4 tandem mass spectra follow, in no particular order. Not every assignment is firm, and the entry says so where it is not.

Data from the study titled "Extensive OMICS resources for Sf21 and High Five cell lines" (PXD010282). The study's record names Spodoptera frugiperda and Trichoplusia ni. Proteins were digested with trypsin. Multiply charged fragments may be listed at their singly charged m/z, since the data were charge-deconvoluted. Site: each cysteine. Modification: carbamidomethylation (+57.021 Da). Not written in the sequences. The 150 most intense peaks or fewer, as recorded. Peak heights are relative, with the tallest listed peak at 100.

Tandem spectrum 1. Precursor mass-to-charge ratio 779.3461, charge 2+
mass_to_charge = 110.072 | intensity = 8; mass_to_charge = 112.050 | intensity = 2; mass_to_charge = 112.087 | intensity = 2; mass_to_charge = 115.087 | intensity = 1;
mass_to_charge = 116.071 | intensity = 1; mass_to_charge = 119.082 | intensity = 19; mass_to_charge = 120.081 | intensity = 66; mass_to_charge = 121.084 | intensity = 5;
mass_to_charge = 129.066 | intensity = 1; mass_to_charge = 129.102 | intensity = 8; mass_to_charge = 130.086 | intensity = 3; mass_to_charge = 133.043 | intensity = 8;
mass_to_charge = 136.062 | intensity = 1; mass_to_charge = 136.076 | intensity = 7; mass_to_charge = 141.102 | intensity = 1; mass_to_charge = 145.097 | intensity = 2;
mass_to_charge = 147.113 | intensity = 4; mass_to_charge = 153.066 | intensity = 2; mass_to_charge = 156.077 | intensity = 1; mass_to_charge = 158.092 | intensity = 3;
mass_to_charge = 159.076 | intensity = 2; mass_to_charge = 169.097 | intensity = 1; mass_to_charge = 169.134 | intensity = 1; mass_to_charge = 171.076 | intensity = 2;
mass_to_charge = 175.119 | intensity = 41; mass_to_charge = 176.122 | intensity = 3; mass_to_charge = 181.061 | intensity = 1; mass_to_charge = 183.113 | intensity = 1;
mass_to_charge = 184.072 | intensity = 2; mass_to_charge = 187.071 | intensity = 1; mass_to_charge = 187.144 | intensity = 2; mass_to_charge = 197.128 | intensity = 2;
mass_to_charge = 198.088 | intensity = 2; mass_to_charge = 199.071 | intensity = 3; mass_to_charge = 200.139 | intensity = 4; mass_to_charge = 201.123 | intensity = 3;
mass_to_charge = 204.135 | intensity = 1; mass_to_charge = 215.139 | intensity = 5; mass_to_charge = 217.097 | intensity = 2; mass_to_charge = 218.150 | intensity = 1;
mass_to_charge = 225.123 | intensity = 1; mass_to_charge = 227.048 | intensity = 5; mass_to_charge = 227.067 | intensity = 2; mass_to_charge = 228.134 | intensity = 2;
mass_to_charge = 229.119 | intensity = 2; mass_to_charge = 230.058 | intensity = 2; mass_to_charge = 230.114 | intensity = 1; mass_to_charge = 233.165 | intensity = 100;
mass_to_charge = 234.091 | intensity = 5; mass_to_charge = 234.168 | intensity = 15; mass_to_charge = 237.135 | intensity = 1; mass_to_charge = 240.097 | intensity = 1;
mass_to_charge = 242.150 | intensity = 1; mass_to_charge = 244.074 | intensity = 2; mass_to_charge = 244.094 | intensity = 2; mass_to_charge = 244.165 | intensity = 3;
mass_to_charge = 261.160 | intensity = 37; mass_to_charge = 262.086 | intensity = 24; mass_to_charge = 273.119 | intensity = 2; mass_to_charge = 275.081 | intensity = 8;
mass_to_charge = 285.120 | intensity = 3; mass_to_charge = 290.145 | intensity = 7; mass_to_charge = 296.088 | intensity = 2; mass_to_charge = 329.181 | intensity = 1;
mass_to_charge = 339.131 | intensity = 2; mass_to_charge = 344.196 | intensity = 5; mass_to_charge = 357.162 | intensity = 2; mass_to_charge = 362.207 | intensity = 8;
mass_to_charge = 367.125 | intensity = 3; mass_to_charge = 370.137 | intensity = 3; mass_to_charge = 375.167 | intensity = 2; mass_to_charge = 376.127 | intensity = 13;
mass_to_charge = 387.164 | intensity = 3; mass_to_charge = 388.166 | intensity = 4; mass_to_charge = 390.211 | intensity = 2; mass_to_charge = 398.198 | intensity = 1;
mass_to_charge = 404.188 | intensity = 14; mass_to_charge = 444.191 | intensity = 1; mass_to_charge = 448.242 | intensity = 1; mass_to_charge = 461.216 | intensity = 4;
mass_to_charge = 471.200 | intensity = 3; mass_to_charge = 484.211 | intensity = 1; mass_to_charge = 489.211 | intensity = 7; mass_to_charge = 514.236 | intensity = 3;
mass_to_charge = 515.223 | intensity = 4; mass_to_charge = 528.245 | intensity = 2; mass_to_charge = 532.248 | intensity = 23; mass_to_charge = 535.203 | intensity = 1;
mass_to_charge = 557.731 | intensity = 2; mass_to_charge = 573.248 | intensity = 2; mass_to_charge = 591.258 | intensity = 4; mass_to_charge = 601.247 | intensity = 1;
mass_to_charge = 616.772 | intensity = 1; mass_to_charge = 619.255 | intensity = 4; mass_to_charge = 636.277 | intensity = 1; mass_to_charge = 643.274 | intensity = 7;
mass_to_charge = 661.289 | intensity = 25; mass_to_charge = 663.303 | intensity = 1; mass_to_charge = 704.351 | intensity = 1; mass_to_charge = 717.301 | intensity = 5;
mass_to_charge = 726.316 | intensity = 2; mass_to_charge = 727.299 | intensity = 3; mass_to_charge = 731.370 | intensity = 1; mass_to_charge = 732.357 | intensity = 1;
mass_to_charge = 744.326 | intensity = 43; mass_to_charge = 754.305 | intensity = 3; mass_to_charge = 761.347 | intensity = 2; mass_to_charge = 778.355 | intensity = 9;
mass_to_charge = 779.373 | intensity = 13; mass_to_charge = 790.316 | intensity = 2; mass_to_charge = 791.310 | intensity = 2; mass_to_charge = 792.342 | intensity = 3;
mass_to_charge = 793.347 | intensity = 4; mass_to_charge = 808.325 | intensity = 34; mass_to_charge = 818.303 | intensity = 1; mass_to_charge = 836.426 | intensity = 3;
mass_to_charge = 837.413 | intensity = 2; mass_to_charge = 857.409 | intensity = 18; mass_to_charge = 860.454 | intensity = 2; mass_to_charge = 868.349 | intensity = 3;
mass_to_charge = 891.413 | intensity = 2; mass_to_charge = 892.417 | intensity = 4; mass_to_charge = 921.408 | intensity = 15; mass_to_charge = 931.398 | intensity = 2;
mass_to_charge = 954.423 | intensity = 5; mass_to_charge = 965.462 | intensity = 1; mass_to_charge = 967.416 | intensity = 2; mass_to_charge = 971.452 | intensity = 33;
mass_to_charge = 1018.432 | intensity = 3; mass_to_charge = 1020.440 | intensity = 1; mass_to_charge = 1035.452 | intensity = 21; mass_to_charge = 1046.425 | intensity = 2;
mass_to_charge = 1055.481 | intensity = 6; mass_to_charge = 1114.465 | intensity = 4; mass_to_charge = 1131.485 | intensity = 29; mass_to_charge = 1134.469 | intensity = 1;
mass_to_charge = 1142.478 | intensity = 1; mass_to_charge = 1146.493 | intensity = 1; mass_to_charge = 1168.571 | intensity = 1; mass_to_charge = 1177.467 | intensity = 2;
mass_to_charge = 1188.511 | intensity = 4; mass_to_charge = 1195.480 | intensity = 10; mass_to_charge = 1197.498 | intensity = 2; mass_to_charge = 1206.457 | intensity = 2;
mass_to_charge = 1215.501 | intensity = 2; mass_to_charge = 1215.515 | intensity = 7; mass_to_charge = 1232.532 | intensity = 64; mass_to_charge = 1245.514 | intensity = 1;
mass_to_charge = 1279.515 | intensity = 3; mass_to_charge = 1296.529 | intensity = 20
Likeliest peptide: FITCNIM[+15.9949]EQNDR isolated at M+1
Reliability: 0.99
Calculated mass: 1555.6759 Da | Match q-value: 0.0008 | Precursor neutral mass: 1556.678 Da (M+1 peak)
Fragment ions:
233.165 → a2
120.081 → Imm-F
1232.532 → y10-CH4SO
744.326 → y6-CH4SO
175.119 → y1
261.160 → b2
808.325 → y6
971.452 → y8-CH4SO
1131.485 → y9-CH4SO
661.289 → y5
262.086 → int TC
532.248 → y4
1035.452 → y8
1296.529 → y10
857.409 → y7-CH4SO
234.168 → a2 iso1
921.408 → y7
404.188 → y3
376.127 → int TCN
1195.480 → y9
133.043 → Imm-C(cam)
362.207 → b3
275.081 → int CN
489.211 → int ITCN
643.274 → y5-H2O
290.145 → y2
234.091 → int TC-CO
121.084 → Imm-F iso1
344.196 → b3-H2O
215.139 → int IT
388.166 → int CNI
515.223 → y4-NH3
619.255 → b5-NH3
200.139 → int NI-CO
1018.432 → y8-NH3
387.164 → y3-NH3
158.092 → y1-NH3
176.122 → y1 iso1
514.236 → y4-H2O
273.119 → y2-NH3
357.162 → int ITC-H2O
228.134 → int NI
790.316 → y6-H2O
112.087 → Imm-R-NH3
187.144 → int IT-CO
375.167 → int ITC
197.128 → int IT-H2O
1177.467 → y9-H2O
244.074 → int TC-H2O
636.277 → b5
535.203 → int CNIM[+15.9949]

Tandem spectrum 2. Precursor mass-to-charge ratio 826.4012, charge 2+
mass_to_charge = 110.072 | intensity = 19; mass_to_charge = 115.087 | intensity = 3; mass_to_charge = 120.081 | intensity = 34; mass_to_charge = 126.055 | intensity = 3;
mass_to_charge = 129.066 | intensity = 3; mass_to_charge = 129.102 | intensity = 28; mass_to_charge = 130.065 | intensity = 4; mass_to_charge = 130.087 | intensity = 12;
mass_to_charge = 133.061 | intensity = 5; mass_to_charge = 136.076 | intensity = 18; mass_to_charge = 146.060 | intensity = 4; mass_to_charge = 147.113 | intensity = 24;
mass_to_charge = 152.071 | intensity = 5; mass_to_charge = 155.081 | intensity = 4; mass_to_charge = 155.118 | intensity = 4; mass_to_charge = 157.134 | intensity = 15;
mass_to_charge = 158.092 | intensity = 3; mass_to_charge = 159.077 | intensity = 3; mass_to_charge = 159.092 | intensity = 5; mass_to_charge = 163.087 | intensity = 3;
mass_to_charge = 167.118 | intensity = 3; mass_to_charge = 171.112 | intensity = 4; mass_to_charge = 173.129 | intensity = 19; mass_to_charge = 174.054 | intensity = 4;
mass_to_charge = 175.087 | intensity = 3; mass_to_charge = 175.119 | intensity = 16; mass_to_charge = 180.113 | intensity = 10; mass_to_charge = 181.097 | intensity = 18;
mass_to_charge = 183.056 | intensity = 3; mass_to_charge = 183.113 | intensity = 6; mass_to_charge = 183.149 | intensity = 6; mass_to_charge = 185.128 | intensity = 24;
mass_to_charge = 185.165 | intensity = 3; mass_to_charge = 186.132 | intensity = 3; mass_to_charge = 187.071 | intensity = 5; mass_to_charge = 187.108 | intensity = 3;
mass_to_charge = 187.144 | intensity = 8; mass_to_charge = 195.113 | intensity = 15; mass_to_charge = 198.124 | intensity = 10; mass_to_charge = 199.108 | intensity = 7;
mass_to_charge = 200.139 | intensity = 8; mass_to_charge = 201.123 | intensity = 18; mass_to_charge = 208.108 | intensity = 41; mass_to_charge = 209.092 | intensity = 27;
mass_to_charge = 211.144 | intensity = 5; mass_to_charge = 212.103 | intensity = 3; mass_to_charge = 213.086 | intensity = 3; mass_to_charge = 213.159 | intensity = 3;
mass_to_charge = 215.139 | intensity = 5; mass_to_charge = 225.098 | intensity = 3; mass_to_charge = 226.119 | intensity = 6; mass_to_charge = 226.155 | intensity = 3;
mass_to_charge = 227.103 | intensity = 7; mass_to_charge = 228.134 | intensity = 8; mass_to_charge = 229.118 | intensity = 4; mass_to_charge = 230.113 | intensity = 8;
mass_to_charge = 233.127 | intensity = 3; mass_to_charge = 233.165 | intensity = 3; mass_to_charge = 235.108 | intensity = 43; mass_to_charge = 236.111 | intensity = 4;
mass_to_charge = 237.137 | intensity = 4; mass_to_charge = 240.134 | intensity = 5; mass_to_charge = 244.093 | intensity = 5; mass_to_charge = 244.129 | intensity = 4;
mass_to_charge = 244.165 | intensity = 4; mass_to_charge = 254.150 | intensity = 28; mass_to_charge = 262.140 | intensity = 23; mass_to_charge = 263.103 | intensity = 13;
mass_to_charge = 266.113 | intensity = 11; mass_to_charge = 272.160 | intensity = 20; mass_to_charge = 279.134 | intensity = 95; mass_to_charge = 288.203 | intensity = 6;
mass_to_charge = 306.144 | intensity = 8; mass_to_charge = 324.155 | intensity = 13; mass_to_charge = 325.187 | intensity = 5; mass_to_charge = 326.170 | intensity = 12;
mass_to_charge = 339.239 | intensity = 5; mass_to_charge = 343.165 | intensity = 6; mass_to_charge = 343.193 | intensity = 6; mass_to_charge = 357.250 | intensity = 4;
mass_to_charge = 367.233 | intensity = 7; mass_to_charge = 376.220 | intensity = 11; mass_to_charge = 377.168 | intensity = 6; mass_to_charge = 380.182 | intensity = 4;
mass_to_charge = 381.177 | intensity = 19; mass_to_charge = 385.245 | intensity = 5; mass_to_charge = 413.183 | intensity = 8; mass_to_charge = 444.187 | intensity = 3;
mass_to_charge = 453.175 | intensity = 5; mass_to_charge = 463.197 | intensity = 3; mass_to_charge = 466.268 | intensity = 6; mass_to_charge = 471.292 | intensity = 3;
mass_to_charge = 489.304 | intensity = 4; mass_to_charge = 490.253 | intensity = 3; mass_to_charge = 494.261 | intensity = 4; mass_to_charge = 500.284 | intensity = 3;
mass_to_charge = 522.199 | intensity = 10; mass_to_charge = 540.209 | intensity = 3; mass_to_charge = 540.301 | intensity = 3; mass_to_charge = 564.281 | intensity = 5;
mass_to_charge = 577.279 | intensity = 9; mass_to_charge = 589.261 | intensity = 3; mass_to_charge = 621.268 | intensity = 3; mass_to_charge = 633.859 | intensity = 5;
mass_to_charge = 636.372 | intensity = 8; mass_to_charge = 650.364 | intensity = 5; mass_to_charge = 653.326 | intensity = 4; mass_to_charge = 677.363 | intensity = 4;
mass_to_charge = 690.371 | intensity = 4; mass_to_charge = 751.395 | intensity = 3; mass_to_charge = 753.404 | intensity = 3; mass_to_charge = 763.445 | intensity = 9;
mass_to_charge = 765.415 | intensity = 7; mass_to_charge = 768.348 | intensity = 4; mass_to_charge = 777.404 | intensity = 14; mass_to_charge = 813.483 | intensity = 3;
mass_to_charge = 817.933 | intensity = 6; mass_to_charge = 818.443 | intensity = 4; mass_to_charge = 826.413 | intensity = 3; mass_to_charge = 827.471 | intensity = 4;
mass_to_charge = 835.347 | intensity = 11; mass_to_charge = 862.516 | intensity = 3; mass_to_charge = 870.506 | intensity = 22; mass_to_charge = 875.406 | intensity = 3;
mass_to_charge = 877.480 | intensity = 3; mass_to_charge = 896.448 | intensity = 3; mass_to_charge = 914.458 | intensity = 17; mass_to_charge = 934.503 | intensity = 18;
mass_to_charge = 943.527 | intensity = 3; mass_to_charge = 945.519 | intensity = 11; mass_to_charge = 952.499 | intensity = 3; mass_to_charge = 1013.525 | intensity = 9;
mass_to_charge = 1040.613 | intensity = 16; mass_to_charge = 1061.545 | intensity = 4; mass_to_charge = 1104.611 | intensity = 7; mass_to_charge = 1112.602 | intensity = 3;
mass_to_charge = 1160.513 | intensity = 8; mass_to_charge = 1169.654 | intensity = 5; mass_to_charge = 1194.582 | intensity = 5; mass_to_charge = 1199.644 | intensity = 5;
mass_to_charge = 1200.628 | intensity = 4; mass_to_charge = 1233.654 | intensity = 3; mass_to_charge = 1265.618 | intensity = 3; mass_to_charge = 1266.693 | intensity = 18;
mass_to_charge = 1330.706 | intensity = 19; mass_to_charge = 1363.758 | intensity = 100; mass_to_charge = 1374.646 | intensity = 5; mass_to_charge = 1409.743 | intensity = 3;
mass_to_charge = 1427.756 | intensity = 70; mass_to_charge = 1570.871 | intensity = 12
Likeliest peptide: DFW[+3.9949]SVVHSLSLDDK
Reliability: 0.75
Next best: something unlisted - 0.25
Precursor neutral mass: 1650.788 Da
Fragment ions:
235.108 → a2
120.081 → Imm-F
129.102 → y1-H2O
147.113 → y1
262.140 → y2
110.072 → Imm-H
914.458 → y8
777.404 → y7
263.103 → b2
130.087 → y1-NH3
522.199 → b4-H2O
577.279 → y5
1013.525 → y9
377.168 → y3
453.175 → b3
159.092 → Imm-W
1199.644 → y11
236.111 → a2 iso1
244.129 → y2-H2O
690.371 → y6
490.253 → y4
540.209 → b4
875.406 → b7
1112.602 → y10
621.268 → b5-H2O
896.448 → y8-H2O

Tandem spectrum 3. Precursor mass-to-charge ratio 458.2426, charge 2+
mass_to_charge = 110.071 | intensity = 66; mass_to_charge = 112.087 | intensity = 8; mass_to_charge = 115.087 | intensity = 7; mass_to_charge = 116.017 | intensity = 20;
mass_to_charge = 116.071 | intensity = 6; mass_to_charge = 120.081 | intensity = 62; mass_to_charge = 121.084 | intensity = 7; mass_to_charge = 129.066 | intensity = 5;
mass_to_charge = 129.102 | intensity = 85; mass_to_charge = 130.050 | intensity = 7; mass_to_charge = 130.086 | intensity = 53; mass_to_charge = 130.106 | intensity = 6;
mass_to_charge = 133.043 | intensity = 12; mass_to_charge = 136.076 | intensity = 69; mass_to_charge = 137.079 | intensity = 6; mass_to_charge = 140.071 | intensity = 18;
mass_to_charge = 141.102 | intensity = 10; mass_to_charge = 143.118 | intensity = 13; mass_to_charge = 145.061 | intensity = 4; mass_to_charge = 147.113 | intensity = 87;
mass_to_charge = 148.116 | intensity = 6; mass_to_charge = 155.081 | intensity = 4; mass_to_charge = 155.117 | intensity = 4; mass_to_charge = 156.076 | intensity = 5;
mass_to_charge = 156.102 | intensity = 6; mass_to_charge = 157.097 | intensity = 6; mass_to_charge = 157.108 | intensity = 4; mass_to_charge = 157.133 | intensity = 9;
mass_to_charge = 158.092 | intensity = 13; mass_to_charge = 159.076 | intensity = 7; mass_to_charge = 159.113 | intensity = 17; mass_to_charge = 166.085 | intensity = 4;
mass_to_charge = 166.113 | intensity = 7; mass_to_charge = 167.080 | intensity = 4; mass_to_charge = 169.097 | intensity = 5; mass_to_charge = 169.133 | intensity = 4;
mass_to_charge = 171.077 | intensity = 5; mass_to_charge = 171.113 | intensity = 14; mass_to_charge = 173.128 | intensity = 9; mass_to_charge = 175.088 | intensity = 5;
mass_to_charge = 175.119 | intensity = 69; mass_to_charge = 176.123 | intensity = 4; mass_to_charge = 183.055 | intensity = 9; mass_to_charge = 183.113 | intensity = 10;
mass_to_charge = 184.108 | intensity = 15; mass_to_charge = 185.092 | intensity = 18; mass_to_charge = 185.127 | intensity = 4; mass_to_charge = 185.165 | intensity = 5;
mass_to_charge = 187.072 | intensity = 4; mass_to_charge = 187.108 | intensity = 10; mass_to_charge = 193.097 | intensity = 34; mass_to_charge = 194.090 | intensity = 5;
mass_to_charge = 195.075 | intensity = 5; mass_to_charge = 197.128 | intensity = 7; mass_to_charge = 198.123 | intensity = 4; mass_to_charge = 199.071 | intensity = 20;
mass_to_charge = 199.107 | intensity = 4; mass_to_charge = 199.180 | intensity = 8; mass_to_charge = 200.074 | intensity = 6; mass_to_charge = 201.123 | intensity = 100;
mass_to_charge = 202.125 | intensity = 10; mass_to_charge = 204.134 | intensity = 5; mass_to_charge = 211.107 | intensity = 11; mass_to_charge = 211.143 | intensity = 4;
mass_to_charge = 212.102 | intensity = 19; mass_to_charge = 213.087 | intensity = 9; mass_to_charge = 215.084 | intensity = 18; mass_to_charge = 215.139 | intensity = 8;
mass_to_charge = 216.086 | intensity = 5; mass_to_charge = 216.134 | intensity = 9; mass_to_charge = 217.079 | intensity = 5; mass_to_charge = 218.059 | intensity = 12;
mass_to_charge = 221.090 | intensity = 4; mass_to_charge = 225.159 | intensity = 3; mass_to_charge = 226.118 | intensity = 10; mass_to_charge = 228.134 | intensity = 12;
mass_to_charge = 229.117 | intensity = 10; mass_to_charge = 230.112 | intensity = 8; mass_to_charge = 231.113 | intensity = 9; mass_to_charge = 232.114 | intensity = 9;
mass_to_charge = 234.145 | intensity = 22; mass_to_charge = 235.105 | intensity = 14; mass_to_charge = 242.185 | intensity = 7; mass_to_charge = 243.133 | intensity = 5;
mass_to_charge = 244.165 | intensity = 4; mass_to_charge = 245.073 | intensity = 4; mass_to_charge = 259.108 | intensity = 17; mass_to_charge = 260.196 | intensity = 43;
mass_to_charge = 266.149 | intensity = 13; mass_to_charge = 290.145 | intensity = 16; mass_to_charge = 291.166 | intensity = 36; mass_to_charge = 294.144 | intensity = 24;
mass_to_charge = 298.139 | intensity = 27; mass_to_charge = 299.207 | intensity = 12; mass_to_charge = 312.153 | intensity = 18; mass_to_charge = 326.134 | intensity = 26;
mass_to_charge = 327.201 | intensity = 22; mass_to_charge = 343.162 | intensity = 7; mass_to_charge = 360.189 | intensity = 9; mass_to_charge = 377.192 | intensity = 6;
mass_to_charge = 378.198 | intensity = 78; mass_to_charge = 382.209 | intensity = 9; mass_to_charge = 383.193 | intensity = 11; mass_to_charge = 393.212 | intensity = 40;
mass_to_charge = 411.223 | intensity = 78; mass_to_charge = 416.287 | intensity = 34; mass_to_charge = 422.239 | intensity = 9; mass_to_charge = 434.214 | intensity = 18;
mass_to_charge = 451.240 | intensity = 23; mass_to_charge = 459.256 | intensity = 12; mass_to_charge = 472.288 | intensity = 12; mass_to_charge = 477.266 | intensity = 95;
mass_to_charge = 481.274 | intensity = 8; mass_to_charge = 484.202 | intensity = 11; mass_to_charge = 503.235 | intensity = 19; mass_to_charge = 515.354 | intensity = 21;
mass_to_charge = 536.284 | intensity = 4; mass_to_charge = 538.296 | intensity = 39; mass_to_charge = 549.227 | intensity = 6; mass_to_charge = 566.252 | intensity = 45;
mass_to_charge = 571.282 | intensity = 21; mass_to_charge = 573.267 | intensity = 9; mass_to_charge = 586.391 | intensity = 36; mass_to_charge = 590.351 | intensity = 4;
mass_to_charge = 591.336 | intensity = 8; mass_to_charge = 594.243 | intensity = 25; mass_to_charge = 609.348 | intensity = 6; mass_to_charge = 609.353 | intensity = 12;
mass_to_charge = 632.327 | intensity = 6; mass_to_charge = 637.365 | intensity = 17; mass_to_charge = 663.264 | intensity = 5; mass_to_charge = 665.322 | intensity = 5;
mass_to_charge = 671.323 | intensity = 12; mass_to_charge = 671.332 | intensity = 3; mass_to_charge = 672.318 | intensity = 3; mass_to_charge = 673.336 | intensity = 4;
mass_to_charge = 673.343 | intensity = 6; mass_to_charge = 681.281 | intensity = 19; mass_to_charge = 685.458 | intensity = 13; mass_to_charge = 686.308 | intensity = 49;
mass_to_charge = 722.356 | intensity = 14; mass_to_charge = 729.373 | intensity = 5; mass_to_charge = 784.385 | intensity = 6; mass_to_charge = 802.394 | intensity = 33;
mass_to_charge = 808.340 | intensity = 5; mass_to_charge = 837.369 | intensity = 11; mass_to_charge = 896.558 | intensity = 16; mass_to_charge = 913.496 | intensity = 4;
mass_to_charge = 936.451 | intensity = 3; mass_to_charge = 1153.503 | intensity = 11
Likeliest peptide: IDD[-18.0106]IVSGSK
Reliability: 0.45
Next best: ID[-18.0106]DIVSGSK - 0.40
Localization is not certain.
Precursor neutral mass: 914.471 Da
Fragment ions for the leading candidate:
201.123 → a2
477.266 → y5
147.113 → y1
129.102 → y1-H2O
378.198 → y4
130.086 → y1-NH3
291.166 → y3
802.394 → y8
298.139 → a3
326.134 → b3
234.145 → y2
211.107 → b2-H2O
202.125 → a2 iso1
229.117 → b2
216.134 → y2-H2O
360.189 → y4-H2O
784.385 → y8-H2O
148.116 → y1 iso1
130.106 → y1-H2O iso1
590.351 → y6

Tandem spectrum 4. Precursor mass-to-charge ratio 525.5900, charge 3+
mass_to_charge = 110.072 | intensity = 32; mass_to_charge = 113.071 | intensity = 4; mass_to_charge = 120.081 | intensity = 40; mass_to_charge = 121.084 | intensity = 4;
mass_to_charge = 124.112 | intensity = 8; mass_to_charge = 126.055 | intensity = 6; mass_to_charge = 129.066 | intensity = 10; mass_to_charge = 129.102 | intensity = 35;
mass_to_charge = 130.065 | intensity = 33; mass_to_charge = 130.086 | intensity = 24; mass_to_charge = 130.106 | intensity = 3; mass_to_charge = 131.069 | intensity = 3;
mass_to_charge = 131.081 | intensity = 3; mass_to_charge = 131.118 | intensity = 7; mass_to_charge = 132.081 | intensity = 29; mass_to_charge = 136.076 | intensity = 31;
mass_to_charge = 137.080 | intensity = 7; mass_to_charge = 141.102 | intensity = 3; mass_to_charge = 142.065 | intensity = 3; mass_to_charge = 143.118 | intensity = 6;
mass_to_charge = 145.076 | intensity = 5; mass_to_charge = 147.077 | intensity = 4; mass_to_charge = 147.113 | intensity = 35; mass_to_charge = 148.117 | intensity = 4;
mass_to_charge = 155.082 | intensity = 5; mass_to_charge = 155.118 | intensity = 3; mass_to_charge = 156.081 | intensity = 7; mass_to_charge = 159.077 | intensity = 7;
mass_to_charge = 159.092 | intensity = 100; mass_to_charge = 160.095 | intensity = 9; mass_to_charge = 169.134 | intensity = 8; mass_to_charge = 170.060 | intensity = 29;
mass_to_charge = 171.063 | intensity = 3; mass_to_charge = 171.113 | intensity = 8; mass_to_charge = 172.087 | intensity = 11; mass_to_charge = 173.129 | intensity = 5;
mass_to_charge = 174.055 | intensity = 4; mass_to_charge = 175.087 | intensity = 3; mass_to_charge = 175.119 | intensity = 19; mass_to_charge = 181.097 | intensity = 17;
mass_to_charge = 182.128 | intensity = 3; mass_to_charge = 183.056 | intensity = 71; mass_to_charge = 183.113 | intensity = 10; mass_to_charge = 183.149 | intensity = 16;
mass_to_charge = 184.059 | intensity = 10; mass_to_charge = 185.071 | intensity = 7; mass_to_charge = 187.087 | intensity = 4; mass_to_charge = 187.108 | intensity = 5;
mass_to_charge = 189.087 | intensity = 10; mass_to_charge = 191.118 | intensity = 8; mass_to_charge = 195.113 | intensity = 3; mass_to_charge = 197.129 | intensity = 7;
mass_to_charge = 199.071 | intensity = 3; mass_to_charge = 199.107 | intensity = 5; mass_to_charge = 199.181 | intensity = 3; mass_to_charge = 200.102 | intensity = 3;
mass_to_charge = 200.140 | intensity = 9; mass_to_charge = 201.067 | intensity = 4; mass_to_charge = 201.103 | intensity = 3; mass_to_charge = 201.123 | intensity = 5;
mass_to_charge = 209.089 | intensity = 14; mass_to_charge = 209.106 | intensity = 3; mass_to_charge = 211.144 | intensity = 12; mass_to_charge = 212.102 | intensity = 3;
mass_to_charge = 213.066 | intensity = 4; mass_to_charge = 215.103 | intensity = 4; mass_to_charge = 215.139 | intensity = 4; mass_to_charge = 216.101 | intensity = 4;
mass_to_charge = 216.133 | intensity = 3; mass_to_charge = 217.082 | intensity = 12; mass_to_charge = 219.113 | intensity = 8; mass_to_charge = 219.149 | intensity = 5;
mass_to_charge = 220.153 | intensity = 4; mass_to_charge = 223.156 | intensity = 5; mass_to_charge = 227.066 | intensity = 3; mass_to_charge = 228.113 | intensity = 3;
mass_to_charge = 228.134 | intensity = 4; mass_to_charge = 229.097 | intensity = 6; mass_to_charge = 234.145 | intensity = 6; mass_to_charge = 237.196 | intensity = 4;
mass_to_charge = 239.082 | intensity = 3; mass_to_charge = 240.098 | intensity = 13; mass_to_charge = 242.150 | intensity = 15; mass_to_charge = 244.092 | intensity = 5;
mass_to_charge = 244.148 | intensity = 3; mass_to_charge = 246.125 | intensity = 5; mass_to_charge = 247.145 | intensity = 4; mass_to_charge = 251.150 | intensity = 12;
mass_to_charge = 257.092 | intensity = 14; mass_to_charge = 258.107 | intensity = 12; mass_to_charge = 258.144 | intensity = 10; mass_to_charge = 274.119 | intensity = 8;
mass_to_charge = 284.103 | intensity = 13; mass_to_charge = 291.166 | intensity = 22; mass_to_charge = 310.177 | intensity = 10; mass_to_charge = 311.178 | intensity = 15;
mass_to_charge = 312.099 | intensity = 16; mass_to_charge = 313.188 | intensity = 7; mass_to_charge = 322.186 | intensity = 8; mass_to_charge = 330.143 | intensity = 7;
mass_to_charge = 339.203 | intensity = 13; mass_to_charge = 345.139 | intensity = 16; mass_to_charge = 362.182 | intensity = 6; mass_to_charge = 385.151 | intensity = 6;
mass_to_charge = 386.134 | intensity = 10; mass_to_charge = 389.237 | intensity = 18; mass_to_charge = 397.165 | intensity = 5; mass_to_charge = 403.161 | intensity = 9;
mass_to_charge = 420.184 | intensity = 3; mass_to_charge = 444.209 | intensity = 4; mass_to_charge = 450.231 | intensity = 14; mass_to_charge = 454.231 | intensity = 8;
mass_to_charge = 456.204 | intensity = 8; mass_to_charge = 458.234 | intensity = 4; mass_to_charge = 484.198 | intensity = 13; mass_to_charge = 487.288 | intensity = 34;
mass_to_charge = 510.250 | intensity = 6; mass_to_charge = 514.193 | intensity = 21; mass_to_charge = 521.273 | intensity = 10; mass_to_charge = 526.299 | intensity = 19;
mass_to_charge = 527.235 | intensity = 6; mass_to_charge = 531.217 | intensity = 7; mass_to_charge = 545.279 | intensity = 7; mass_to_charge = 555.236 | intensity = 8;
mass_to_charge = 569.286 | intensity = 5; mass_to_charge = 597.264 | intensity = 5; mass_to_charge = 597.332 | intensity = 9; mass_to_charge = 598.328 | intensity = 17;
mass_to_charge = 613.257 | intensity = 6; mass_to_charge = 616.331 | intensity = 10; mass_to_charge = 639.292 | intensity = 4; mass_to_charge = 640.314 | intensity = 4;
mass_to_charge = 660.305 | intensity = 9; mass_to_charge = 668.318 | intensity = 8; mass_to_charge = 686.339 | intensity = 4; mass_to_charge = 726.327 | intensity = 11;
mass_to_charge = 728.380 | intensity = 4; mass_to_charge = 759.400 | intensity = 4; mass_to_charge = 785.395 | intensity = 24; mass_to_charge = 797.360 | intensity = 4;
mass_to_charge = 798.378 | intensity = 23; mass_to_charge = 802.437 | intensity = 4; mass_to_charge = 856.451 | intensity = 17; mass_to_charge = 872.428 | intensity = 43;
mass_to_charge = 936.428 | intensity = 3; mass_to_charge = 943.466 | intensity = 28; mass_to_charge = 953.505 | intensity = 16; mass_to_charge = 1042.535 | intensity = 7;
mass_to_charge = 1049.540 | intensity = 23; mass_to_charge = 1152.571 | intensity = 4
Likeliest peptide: WSEQVASGMAHLEK isolated at M+2
Reliability: 0.99
Calculated mass: 1571.7402 Da | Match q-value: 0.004 | Precursor neutral mass: 1573.748 Da (M+2 peak)
Fragment ions:
159.092 → Imm-W
872.428 → y8
129.102 → y1-H2O
147.113 → y1
130.065 → y2-NH3++
110.072 → Imm-H
943.466 → y9
785.395 → y7
130.086 → y1-NH3
514.193 → b4-NH3
389.237 → y3
345.139 → int SEQ
258.144 → y2-H2O
403.161 → b3
160.095 → Imm-W iso1
597.332 → y5
274.119 → b2
322.186 → int AHL
1042.535 → y10
531.217 → b4
613.257 → b5-NH3
385.151 → b3-H2O
246.125 → a2
397.165 → int GMAH
1152.571 → y11-H2O
148.117 → y1 iso1
444.209 → int SEQV
728.380 → y6
130.106 → y1-H2O iso1